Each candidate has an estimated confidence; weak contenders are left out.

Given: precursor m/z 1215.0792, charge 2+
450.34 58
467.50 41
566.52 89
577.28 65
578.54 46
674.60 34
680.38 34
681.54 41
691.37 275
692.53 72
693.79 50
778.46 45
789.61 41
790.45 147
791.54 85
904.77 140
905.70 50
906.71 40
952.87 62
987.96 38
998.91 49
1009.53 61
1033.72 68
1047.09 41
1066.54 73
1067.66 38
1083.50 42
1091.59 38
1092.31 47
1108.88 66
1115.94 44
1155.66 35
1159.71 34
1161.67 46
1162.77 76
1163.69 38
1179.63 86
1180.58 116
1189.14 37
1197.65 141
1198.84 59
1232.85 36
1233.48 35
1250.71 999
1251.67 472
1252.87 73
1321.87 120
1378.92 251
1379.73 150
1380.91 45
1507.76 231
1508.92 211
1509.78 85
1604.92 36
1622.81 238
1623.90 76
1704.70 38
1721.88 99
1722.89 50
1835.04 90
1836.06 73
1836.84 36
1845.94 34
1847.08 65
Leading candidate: QPQLQIVDEGAPSGGPSSDMFLR [0.90]
Calculated mass: 2428.1693 Da; Precursor mass error: -10.5 ppm; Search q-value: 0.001; Source protein: Porin (MXAN_5855, Q1D031); Stretches of unproven order: Q1-L4, P12-S13, G15-S18, M20-R23
Marked peaks: y12 (1250.71), y12 M+1 (1251.67), b6-NH3 (691.37), y14 (1378.92), y16 (1622.81), y15 (1507.76), y15 M+1 (1508.92), y14 M+1 (1379.73), b7-NH3 (790.45), b8-H2O (904.77), y13 (1321.87), y17 (1721.88), y18 (1835.04), y4 (566.52), b11 (1179.63), b7-NH3 M+1 (791.54), y16 M+1 (1623.90), b11-NH3 (1162.77), y10 (1066.54), b6-NH3 M+1 (692.53), b9-H2O (1033.72), b19-NH3 (1847.08), y9 (1009.53), b4-NH3 (450.34), y17 M+1 (1722.89), b11-H2O (1161.67), b5-NH3 (578.54), y5 (681.54), b7-H2O (789.61), b4 (467.50), b11-NH3 M+1 (1163.69), b10-NH3 (1091.59), y10 M+1 (1067.66), y16-H2O (1604.92), b19-H2O (1845.94), a6 (680.38)

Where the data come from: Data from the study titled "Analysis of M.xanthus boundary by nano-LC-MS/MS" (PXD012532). The origin of the sample is Myxococcus xanthus DK 1622. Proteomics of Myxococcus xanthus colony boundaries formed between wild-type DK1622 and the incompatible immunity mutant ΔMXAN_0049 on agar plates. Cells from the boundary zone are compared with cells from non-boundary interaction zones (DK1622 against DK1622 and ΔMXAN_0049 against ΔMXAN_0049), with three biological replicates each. Experimental condition: strain: DK1622; material: colony cells from interaction zone; medium: CTT agar (1.5%); pairing: wild type with wild type (non-boundary); genotype: wild type. The digesting enzyme was trypsin. Mass spectrometer: LTQ Orbitrap Velos. Fragmentation method: CID. MS2 resolution: low (0.5 m/z tolerance).